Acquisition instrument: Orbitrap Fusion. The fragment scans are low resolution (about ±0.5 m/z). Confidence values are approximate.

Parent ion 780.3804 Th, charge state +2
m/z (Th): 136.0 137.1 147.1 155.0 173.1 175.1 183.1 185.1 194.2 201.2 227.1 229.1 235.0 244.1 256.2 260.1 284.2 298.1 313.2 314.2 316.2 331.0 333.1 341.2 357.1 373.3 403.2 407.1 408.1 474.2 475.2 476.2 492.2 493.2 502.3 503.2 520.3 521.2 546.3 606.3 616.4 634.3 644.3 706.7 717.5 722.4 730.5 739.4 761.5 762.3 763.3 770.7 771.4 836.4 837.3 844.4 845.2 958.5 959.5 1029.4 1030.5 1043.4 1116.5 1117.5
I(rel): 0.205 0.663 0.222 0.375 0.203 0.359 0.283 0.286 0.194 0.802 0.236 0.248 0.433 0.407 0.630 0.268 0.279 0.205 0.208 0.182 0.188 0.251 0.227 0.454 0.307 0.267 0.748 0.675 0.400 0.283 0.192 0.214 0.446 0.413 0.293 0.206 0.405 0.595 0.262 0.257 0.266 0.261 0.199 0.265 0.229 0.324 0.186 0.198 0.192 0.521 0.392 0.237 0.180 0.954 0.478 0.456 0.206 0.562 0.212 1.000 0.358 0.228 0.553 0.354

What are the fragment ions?
137.1 (y1-H2O), 155.0 (y1), 173.1 (a2), 183.1 (b2-H2O), 201.2 (b2), 256.2 (y2), 298.1 (b3-H2O), 316.2 (b3), 403.2 (y3), 502.3 (y4), 616.4 (y5), 730.5 (y6), 771.4 (prec-H2O²⁺), 844.4 (y7), 845.2 (y7 iso1), 958.5 (y8), 959.5 (y8 iso1), 1029.4 (y9), 1030.5 (y9 iso1), 1116.5 (y10), 1117.5 (y10 iso1)

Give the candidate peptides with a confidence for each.
LSDQSANNNNVFTK[Label:13C(6)15N(2)]
Conf.: 99%